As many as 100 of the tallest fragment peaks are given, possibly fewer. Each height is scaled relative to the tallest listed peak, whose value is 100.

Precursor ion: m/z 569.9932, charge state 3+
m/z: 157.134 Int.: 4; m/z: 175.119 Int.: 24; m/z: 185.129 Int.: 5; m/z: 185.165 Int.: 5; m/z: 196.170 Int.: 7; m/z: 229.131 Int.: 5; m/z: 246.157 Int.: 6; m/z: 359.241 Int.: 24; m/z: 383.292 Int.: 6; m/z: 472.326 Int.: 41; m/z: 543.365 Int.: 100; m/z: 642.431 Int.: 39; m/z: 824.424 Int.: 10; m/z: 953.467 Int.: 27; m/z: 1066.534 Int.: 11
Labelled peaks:
- 543.365: y5
- 472.326: y4
- 642.431: y6
- 953.467: b9
- 359.241: y3
- 175.119: y1
- 1066.534: b10
- 824.424: b8
- 246.157: y2
- 229.131: y2-NH3
- 185.129: internal-AL
- 157.134: internal-AL-CO
Leading candidate: LPVVNDADELVALIAR, probability 99%
Formula: C76H130N20O24 | Intensity explained: 94% | Cleavages seen: 8 of 15 | From protein: Inosine-5'-monophosphate dehydrogenase (THAPSDRAFT_268688, B8BZC2) | Position in protein: 221-236 | Observed mass: 1706.958 Da | Residues the ladder does not order: L1-D8

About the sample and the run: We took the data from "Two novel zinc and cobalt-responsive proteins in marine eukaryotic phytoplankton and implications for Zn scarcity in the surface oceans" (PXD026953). Conditions of this sample: organism: Thalassiosira pseudonana; strain: CCMP1335; material: whole cells; treatment: cobalt added (no zinc); time: log phase; medium: EDTA-buffered trace metal seawater medium. enzyme=trypsin. The measurements were made on Q Exactive.